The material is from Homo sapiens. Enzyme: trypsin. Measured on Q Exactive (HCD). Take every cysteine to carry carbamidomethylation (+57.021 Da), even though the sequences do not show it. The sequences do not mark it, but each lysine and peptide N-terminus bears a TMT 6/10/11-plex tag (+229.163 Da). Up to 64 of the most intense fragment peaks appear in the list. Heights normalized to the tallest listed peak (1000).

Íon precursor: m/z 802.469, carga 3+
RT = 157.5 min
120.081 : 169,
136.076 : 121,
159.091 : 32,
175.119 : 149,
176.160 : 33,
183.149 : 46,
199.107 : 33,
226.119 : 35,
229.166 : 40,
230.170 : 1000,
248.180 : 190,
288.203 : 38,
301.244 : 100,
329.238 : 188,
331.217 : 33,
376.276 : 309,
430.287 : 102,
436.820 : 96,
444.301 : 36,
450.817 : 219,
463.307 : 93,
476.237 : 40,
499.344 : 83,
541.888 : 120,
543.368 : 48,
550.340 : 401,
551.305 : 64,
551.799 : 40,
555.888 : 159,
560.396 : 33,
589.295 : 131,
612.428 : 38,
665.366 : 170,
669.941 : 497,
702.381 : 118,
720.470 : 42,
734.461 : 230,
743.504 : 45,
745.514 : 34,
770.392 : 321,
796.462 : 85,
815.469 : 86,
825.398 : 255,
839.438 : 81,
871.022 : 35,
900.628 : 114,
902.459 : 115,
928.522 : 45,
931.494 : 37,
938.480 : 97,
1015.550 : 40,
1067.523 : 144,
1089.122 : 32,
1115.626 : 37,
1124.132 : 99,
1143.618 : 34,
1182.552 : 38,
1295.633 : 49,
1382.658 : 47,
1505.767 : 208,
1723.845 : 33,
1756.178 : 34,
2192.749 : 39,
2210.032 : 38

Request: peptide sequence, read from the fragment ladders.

Precursor m/z 802.469, charge 3+, neutral mass 2404.385 Da.

y series read C-terminus first; origin at water plus a proton (19.018):
y1 376.276: +357.258 = K(+229.16)
y2 463.307: +87.031 = S
y3 550.340: +87.033 = S
y4 665.366: +115.026 = D
y5 825.398: +160.032 = C(+57.02)
y6 938.480: +113.082 = L/I
y7 1067.523: +129.043 = E
y8 1182.552: +115.029 = D
y9 1295.633: +113.081 = L/I
y11 1505.767: +210.134 = possibly L/I + P (order not shown)
The gap from the last y ion to the whole peptide (MH+) is 899.63, which corresponds to a gap (residues unknown)

From a start of one proton (1.007), the b ions read from the N-terminal end:
b1 329.238: +328.231 = V with the terminal +229.16
b2 430.287: +101.049 = T
b3 543.368: +113.081 = L/I
b4 900.628: +357.260 = K(+229.16)

These singly charged ions give only part of the sequence: VTLK[210.134]LDELCDSSK. L is written for L/I.

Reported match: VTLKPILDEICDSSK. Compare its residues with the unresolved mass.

210.134: PI, 210.137 by calculation
Total: 2404.386 Da calculated, 2404.385 Da from the precursor.

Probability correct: 0.99
Matched peaks: 230.170 tag ion, 301.244 a1, 329.238 b1, 376.276 y1, 430.287 b2, 450.817 b4^2+, 463.307 y2, 499.344 b5^2+, 543.368 b3, 550.340 y3, 555.888 b6^2+, 612.428 b7^2+, 665.366 y4, 669.941 b8^2+, 734.461 b9^2+, 796.462 prec-H2O^3+, 825.398 y5, 871.022 b11^2+, 900.628 b4, 938.480 y6, 1067.523 y7, 1182.552 y8, 1295.633 y9, 1505.767 y11
Apparently also in the isolation window: GCAAILDTGTSLITGPTEEIR, charge 3, m/z 802.09; its peaks: 175.119 y1, 288.203 y2, 589.295 b4, 702.381 b5, 815.469 b6, 902.459 y8